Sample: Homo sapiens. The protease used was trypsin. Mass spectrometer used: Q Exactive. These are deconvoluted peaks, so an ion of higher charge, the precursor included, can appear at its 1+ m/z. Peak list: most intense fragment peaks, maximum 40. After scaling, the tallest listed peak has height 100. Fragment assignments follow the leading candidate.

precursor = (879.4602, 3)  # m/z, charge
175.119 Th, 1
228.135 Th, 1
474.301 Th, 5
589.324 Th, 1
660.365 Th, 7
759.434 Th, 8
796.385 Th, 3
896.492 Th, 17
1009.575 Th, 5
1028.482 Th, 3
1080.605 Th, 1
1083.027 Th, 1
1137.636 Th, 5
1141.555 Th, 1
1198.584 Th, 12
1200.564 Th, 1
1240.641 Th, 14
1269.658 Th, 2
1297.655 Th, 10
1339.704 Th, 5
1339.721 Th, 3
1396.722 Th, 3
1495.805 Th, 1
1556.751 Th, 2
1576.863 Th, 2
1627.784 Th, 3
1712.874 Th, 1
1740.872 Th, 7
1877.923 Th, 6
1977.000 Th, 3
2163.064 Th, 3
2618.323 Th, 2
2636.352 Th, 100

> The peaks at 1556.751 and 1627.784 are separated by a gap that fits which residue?
Here the gap is 71.033, a match for alanine (A) with its residue mass of 71.037.

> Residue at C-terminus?
R, arginine.

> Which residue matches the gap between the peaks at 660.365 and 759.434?
The spacing comes out at 99.069. That corresponds to valine (V), residue mass 99.068.

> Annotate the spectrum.
2636.35 is parent; 896.49 is y_8; 1240.64 is y_12; 1198.58 is b_11; 1297.66 is b_12; 759.43 is y_7; 1740.87 is b_17; 660.37 is y_6; 1877.92 is b_18; 474.30 is y_4; 1009.58 is y_9; 1137.64 is y_11; 2163.06 is b_21; 1977.00 is b_19; 1627.78 is b_16; 1396.72 is b_13; 796.39 is b_7; 1339.72 is y_13; 1028.48 is b_9; 1556.75 is b_15; 1269.66 is a_12; 175.12 is y_1; 1141.56 is b_10; 1080.61 is y_10; 589.32 is y_5; 1712.87 is a_17; 1495.81 is y_15; 228.14 is b_2

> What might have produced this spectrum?
VQAERPDTMLGVVCGALHVADVSLR
Match confidence: 99%

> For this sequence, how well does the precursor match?
The error is +0.5 ppm, given a calculated m/z of 879.4598.